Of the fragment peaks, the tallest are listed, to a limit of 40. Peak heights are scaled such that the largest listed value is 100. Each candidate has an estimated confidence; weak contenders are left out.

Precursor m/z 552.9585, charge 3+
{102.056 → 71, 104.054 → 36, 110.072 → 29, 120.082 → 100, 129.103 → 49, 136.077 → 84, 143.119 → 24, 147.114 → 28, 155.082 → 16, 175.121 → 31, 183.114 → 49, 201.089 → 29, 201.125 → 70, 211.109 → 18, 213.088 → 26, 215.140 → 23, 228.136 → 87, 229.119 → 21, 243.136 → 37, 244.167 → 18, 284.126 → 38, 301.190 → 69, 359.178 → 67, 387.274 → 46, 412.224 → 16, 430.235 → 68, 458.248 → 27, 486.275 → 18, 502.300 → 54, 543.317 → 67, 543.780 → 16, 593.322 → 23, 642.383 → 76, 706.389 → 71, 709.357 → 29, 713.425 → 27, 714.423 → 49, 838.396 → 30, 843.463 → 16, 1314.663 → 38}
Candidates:
  LSEHLEELGFDLVR [0.99]
Modifications: none | Chemical formula: C74H117N19O24 | Share of listed intensity explained: 37% | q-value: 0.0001 | Source protein: tRNA uridine 5-carboxymethylaminomethyl modification enzyme MnmG (mnmG, P25812) | Taxon: Bacillus subtilis | Observed mass: 1655.854 Da | Residues the ladder does not order: L1-S2, E3-E6, G9-F10, L12-V13
Fragment matches: 102.056: imm(E), 110.072: imm(H), 120.082: imm(F), 175.121: y1+, 183.114: b2-H2O+, 201.125: b2+, 243.136: y4-NH3++, 387.274: y3+, 502.300: y4+, 706.389: y6+, 709.357: b6+, 838.396: b7+

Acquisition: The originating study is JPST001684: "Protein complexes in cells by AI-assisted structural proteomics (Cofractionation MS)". Source species: Bacillus subtilis subsp. subtilis str. 168. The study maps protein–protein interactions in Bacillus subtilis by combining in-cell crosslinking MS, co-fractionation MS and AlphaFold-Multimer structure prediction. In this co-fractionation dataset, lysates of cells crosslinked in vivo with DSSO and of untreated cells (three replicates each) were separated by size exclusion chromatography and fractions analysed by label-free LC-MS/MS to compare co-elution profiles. The sample: strain: 168. Proteins were proteolysed with trypsin. The peptides were measured on Q Exactive.